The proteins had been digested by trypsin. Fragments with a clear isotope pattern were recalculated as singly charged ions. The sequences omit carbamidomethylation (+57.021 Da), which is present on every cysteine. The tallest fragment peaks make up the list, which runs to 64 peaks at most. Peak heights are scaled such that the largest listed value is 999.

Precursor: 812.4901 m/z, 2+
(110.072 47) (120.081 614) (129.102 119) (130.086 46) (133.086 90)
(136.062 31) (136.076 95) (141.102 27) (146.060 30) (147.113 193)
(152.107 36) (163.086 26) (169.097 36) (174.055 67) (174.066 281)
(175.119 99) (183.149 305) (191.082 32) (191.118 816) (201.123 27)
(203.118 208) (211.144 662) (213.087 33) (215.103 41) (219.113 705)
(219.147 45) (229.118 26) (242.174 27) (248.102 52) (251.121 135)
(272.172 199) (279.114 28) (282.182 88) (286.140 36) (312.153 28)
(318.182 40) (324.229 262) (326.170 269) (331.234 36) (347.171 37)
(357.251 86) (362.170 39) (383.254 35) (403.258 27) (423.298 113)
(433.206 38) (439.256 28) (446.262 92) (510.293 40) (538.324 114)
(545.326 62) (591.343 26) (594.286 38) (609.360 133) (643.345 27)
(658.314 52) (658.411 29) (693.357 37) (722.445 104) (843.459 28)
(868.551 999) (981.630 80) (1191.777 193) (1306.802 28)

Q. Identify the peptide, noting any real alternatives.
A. AFVDPLIPLLVDALK
Estimated confidence: high

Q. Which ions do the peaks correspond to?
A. immonium F = 120.081; y1-H2O = 129.102; y1-NH3 = 130.086; y1 = 147.113; internal-PL-CO = 183.149; a2 = 191.118; internal-PL = 211.144; internal-DP = 213.087; internal-VD = 215.103; b2 = 219.113; internal-VDA = 286.140; internal-VDP = 312.153; b3 = 318.182; internal-PLI = 324.229; internal-DPL = 326.170; y3 = 331.234; internal-FVD = 362.170; internal-PLLV = 423.298; b4 = 433.206; internal-DPLI = 439.256; y4 = 446.262; internal-PLLVD = 538.324; y5 = 545.326; internal-PLLVDA = 609.360; b6 = 643.345; y6 = 658.411; y8 = 868.551; y9 = 981.630; y11 = 1191.777; y12 = 1306.802

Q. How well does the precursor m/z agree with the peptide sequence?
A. The calculated value is m/z 812.4896, and the resulting error is +0.6 ppm.

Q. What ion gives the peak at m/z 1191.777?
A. m/z 1191.777: y11, the last 11 residues (PLIPLLVDALK), charge 1+.

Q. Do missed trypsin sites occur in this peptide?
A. Zero missed sites.

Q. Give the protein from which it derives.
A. SFRICE_003790 (SFRICE_003790, A0A2H1VIS5, Spodoptera frugiperda), residues 2104 to 2118 (not unique: other genes encoding it, 1).